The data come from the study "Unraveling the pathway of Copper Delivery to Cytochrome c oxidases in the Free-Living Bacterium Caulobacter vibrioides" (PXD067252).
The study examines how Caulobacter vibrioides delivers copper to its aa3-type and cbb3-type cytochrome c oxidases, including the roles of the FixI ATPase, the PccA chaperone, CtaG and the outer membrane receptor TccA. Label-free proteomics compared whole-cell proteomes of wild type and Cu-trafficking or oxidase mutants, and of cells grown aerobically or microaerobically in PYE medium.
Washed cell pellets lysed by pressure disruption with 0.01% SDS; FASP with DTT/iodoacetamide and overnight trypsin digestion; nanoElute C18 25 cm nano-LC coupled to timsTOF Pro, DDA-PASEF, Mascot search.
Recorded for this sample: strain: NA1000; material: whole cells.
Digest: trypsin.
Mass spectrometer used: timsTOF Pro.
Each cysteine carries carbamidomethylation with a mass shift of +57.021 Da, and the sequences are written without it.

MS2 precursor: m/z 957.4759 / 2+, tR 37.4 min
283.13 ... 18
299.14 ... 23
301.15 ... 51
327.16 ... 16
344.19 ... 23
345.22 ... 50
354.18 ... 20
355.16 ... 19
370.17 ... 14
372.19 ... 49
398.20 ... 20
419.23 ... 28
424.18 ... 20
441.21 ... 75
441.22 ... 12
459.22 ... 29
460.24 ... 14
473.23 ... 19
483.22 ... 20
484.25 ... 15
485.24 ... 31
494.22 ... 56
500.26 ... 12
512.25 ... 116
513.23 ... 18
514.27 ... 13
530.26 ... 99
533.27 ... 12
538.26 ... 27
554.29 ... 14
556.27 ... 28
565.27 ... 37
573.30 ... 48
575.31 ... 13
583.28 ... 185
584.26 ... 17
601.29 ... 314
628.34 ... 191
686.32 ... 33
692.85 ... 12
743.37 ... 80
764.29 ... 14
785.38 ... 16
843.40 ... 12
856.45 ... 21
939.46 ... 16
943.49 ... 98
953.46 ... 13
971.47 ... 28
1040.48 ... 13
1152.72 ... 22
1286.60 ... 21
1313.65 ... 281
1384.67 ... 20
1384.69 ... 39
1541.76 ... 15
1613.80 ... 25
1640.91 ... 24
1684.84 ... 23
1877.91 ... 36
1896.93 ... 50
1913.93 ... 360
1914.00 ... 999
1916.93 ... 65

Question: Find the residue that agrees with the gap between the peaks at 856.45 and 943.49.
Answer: The interval measures 87.04 and matches serine (S), residue mass 87.03.

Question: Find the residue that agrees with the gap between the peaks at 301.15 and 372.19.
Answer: Gap: 71.04 | Match: alanine (A) | Residue mass: 71.04

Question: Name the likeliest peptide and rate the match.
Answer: TQAASAAPSWSIDPADVAR [0.99]

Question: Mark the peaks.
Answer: b3 (301.15), b4-18 (354.18), b4-17 (355.16), b4 (372.19), b5-18 (441.21), b5 (459.22), y4 (460.24), b6-18 (512.25), b6-17 (513.23), y5-17 (514.27), b6 (530.26), y10-18^2 (556.27), a7 (573.30), b7-18 (583.28), b7-17 (584.26), b7 (601.29), y6 (628.34), PSWSID internal (686.32), y13^2 (692.85), y7 (743.37), b9 (785.38), y8 (856.45), y9 (943.49), b10-18 (953.46), b10 (971.47), b11-18 (1040.48), b13 (1286.60), y12 (1313.65), y13 (1384.69), y16 (1613.80), y17 (1684.84), precursor (1913.93)

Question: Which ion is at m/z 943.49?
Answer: Identity of m/z 943.49: y9 - the last 9 residues (SIDPADVAR), charge 1+.

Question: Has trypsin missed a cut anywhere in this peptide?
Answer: No.

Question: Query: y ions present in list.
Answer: y4, y6, y7, y8, y9, y12, y13, y16 and y17.